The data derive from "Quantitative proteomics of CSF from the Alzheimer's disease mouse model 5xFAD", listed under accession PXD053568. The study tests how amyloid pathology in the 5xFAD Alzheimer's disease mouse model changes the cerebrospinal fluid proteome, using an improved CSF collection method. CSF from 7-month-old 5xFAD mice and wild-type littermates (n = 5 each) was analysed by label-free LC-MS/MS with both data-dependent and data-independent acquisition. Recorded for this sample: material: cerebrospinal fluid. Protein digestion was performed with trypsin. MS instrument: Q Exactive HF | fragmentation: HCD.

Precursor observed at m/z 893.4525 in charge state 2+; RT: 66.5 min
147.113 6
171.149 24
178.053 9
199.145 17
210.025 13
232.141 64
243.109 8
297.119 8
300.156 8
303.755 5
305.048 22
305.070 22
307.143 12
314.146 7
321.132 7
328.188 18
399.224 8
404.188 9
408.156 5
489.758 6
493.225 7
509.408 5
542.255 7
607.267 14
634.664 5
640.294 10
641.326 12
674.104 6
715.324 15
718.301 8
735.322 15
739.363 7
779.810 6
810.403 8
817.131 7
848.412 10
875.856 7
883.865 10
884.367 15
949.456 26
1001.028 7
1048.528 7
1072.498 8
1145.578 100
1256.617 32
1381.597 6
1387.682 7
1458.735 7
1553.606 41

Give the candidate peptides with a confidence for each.
1. VVEANQPVTIQNWC(cam)K (confidence 99%)

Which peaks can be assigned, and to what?
- y_1, 147.113
- y_2, 307.143
- y_3, 493.225
- y_4, 607.267
- y_5, 735.322
- y_6, 848.412
- y_7, 949.456
- y_8, 1048.528
- y_9, 1145.578
- y_11, 1387.682
- b_2, 199.145
- b_3, 328.188
- b_4, 399.224
- b_6, 641.326
- y_5-NH3, 718.301
- y_10-NH3, 1256.617
- a_2, 171.149
- NQ internal, 243.109
- VEA internal, 300.156
- ANQ internal, 314.146

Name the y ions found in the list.
y1, y2, y3, y4, y5, y6, y7, y8, y9 and y11.